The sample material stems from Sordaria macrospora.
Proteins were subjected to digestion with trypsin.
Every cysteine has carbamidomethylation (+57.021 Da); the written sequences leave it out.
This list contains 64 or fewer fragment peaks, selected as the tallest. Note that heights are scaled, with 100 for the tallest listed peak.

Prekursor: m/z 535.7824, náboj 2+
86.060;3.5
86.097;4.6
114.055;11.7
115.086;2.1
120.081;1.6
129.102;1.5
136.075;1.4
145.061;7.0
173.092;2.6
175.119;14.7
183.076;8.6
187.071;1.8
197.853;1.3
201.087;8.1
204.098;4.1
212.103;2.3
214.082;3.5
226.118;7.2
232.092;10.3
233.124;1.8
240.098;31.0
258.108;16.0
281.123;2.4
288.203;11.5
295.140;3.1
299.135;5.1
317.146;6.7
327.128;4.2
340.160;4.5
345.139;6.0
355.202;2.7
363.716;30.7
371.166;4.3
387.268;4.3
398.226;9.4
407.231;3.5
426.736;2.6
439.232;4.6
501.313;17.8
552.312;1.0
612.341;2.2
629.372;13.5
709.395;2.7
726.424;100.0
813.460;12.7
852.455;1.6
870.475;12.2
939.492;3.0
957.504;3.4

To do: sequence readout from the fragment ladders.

The precursor is at m/z 535.7824, its charge is 2+, and its neutral mass is 1069.550 Da.

y series, read from the C-terminus, starting from water plus a proton (19.018):
y1 175.119: +156.101 = R
y2 288.203: +113.084 = L/I
y3 387.268: +99.065 = V
y4 501.313: +114.045 = N
y5 629.372: +128.059 = Q
y6 726.424: +97.052 = P
y7 813.460: +87.036 = S
y8 870.475: +57.015 = G
y9 957.504: +87.029 = S
From the final y ion to the full peptide (MH+): 113.05 = A with the terminal +42.01

Stepping through the b ions from the N-terminus, beginning from a proton (1.007):
b1 114.055: +113.048 = A with the terminal +42.01
b2 201.087: +87.032 = S
b3 258.108: +57.021 = G
b4 345.139: +87.031 = S

The peptide in the match is [Acetyl]-ASGSPQNVIR, at 1069.552 Da by calculation. Caveat: nothing in these steps tells L from I.

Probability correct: 99%
Peak labels: 175.119 -> y1, 288.203 -> y2, 387.268 -> y3, 501.313 -> y4, 629.372 -> y5, 726.424 -> y6, 363.716 -> y6^2, 813.460 -> y7, 407.231 -> y7^2, 870.475 -> y8, 957.504 -> y9, 114.055 -> b1, 201.087 -> b2, 258.108 -> b3, 345.139 -> b4, 612.341 -> y5-17, 709.395 -> y6-17, 355.202 -> y6-17^2, 398.226 -> y7-18^2, 426.736 -> y8-18^2, 939.492 -> y9-18, 183.076 -> b2-18, 240.098 -> b3-18, 327.128 -> b4-18, 86.060 -> a1, 173.092 -> a2, 317.146 -> a4, 145.061 -> internal SG, 214.082 -> internal SGS-18, 226.118 -> internal PQ, 232.092 -> internal SGS, 340.160 -> internal PQN, 439.232 -> internal PQNV, 552.312 -> internal PQNVI, 86.097 -> Imm-L/I